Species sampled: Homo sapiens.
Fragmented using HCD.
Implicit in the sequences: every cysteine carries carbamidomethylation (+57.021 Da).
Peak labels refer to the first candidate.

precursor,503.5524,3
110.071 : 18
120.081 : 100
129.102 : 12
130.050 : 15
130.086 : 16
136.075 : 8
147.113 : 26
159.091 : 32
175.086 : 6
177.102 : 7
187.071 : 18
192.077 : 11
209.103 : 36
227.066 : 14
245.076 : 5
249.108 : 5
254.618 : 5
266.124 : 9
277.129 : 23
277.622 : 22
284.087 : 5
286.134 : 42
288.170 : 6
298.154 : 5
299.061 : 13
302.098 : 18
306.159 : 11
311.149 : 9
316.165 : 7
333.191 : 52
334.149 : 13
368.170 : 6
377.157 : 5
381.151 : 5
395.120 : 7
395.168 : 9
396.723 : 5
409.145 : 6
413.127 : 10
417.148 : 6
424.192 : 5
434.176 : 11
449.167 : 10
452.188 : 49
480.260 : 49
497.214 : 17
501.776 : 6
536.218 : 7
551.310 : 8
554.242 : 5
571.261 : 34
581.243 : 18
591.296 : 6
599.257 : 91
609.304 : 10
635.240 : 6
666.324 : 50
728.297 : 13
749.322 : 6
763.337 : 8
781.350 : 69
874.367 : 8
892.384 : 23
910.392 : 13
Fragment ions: y1 +K 147.11; y2 +W 333.19; y3 +F 480.26; y4 +E 609.30; y5 +G 666.32; y6 +D 781.35; y7 +E 910.39; b2 +AH 209.10; b3 +G 266.12; b4 +E 395.17; b5 +G 452.19; b6 +F 599.26; b7 +E 728.30; y1-H2O 129.10; y1-NH3 130.09; y2-NH3 316.17; y4-H2O 591.30; y6-H2O 763.34; y7-H2O 892.38; b4-H2O 377.16; b5-H2O 434.18; b6-H2O 581.24; a5 424.19; a6 571.26; int GE 187.07; int ED-H2O 227.07; int ED 245.08; int EDG-H2O 284.09; int EDG 302.10; int HGEG 381.15; int GFED 449.17; Imm-H 110.07; Imm-F 120.08; Imm-W 159.09
Suggested sequence: AHGEGFEDGEFWK
Certainty: 0.99
Modifications: none | Precursor error: -1.0 ppm | Backbone bonds with an ion: 11 of 12 | Source protein: Amyloid beta precursor protein binding family B member 1 (APBB1, O00213) | Position in protein: 306-318 | Protein's organism: Homo sapiens | Measured neutral mass: 1507.635 Da | Residues whose order the peaks leave open: A1-H2